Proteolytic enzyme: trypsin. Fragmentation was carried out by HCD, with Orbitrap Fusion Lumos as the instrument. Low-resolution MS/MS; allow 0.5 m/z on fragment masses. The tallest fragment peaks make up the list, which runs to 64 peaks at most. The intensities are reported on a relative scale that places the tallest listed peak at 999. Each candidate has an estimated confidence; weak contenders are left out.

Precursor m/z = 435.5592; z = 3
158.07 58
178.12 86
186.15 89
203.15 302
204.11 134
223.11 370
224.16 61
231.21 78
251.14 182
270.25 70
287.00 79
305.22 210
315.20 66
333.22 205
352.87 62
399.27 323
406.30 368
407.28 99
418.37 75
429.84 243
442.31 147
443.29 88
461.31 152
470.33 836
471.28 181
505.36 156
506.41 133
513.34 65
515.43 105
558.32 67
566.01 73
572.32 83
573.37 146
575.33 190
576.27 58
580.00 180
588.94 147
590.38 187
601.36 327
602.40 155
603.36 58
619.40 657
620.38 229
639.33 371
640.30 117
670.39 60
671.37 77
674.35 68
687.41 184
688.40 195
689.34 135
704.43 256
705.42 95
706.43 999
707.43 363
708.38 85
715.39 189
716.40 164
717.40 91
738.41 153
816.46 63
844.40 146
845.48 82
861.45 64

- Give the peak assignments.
  333.22 y3, 461.31 y4, 231.21 y4(2+), 590.38 y5, 704.43 y6, 352.87 y6(2+), 418.37 y7(2+), 270.25 b2, 399.27 b3, 470.33 b4, 601.36 b5, 715.39 b6, 844.40 b7, 515.43 b9(2+), 580.00 b10(2+), 315.20 y3-H2O, 572.32 y5-H2O, 566.01 y10-H2O(2+), 442.31 a4, 573.37 y5-NH3 or a5, 687.41 y6-NH3 or a6, 429.84 prec-H2O(3+), 471.28 b4 iso1, 602.40 b5 iso1, 705.42 y6 iso1, 845.48 b7 iso1

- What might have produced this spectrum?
  1. RIEAMNEKGEK - 0.99

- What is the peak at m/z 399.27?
  At m/z 399.27: b3, corresponding to the first 3 residues (RIE), charge 1+.

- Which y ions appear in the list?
  y3, y4, y5, y6 and y7.